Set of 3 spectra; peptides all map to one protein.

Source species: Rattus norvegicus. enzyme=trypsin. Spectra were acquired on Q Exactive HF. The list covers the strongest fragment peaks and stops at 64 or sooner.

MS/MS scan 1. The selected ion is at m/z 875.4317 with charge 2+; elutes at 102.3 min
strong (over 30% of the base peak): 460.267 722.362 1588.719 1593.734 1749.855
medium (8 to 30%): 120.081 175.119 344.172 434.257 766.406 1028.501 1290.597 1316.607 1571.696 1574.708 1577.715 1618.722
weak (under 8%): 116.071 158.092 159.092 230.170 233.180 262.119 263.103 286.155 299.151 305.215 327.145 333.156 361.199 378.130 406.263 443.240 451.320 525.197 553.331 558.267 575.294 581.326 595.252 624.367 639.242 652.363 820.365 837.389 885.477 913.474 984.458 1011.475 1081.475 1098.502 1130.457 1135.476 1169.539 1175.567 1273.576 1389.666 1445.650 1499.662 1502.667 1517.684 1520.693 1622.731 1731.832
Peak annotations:
- Imm-F, 120.081
- y1-17, 158.092
- Imm-W, 159.092
- y1, 175.119
- internal NF, 262.119
- internal FD, 263.103
- internal VW, 286.155
- intact tag, 305.215
- internal FAN, 333.156
- y2-17, 344.172
- y2, 361.199
- internal DFD, 378.130
- a1, 406.263
- b1, 434.257
- y3-17, 443.240
- y3, 460.267
- internal FDFD, 525.197
- a2, 553.331
- y4-17, 558.267
- y4, 575.294
- b2, 581.326
- a3, 624.367
- b3, 652.363
- y5, 722.362
- b4, 766.406
- y6-17, 820.365
- y6, 837.389
- a5, 885.477
- b5, 913.474
- y7, 984.458
- b6-17, 1011.475
- b6, 1028.501
- y8-17, 1081.475
- y8, 1098.502
- y9, 1169.539
- b7, 1175.567
- b8-17, 1273.576
- b8, 1290.597
- y10, 1316.607
- b9, 1389.666
- parent, 1749.855
Sequence: (+304.21)-EFANFDFDVWR
Confidence: secure

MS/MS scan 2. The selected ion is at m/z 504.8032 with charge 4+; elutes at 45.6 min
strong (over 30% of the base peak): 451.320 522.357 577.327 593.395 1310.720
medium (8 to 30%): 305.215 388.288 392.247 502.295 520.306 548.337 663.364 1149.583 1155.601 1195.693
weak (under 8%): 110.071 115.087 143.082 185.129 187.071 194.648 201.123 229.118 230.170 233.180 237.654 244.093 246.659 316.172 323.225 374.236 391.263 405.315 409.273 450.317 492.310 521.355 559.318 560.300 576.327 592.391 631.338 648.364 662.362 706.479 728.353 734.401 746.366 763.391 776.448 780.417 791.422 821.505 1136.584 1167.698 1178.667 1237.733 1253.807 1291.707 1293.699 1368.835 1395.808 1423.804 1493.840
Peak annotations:
- internal AA-28, 115.087
- internal AA, 143.082
- internal LA, 185.129
- internal AD, 187.071
- internal DL-28, 201.123
- internal DL, 229.118
- internal GAD, 244.093
- intact tag, 305.215
- b1, 392.247
- y1, 451.320
- a2, 492.310
- b2-18, 502.295
- b2, 520.306
- y2, 522.357
- internal DK(+304.21), 548.337
- b3-18, 559.318
- b3-17, 560.300
- b3, 577.327
- y3, 593.395
- b4-17, 631.338
- b4, 648.364
- internal DK(+304.21)D, 663.364
- y4, 706.479
- internal ADK(+304.21)D, 734.401
- b5-17, 746.366
- b5, 763.391
- internal DK(+304.21)DL, 776.448
- y5, 821.505
- a6, 1167.698
- b6-17, 1178.667
- b6, 1195.693
- y6, 1253.807
- b7-17, 1293.699
- b7, 1310.720
- y7, 1368.835
- a8, 1395.808
- b8, 1423.804
Sequence: (+304.21)-SQGADK(+304.21)DLAAK(+304.21)
Confidence: secure

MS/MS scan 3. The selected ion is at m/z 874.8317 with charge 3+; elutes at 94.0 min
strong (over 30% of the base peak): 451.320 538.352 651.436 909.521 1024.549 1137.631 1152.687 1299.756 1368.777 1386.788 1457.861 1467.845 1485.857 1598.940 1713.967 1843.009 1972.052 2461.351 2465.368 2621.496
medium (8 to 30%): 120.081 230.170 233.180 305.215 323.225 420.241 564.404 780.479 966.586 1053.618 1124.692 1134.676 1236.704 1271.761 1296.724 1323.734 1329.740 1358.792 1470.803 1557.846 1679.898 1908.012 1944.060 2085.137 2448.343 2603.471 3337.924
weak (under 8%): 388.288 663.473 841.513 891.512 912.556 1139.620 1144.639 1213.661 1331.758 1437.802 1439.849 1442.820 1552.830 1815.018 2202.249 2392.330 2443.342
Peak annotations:
- Imm-F, 120.081
- intact tag, 305.215
- b1, 420.241
- y1, 451.320
- y2, 538.352
- y3, 651.436
- y4, 780.479
- y5-18, 891.512
- y5, 909.521
- b3, 966.586
- y6, 1024.549
- b4, 1053.618
- a5, 1124.692
- b5-18, 1134.676
- y7, 1137.631
- b5, 1152.687
- y8, 1236.704
- a6, 1271.761
- b6, 1299.756
- y9, 1323.734
- a7, 1358.792
- b7-18, 1368.777
- b7, 1386.788
- a8, 1457.861
- b8-18, 1467.845
- y10, 1470.803
- b8, 1485.857
- y11-17, 1552.830
- b9, 1598.940
- b10, 1713.967
- a11, 1815.018
- b11, 1843.009
- a12, 1944.060
- b12, 1972.052
- b13, 2085.137
Sequence: (+304.21)-DK(+304.21)NSVFSVLDEEISK(+304.21)
Confidence: secure

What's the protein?
Microtubule-actin cross-linking factor 1 (Macf1, D3ZHV2).